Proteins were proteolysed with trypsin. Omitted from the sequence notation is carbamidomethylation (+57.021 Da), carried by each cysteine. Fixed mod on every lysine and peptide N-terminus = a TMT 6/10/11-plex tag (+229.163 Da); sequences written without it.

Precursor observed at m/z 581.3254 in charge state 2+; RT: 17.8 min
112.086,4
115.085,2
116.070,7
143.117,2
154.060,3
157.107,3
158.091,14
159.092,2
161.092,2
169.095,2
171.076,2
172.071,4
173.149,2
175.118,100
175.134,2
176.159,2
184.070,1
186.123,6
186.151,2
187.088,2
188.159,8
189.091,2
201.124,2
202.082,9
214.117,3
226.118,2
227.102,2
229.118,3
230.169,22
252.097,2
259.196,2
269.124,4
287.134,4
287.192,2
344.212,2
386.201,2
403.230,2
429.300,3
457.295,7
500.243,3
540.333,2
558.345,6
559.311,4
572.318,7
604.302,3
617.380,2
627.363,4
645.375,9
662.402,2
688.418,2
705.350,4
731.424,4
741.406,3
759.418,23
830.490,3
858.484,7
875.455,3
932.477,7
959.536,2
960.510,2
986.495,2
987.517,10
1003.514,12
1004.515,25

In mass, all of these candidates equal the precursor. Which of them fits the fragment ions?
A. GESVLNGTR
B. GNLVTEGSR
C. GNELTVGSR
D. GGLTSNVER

D, namely GGLTSNVER. A count of matched b and y ions gives 4 for A, 4 for B, 4 for C and 12 for D.

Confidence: very high
Assigned peaks: 112.09 = immonium R-17; 157.11 = y1-18; 158.09 = y1-17; 159.09 = y1-17 13C; 175.12 = y1; 184.07 = internal SN-18; 186.12 = internal NV-28; 201.12 = internal VE-28; 202.08 = internal SN; 214.12 = internal NV; 229.12 = internal VE; 230.17 = intact tag; 259.20 = a1; 287.13 = y2-17; 287.19 = b1; 344.21 = b2; 386.20 = y3-17; 403.23 = y3; 429.30 = a3; 457.30 = b3; 500.24 = y4-17; 540.33 = b4-18; 558.35 = b4; 572.32 = precursor-18^2; 604.30 = y5; 617.38 = a5; 627.36 = b5-18; 645.38 = b5; 705.35 = y6; 731.42 = a6; 741.41 = b6-18; 759.42 = b6; 830.49 = a7; 858.48 = b7; 875.46 = y8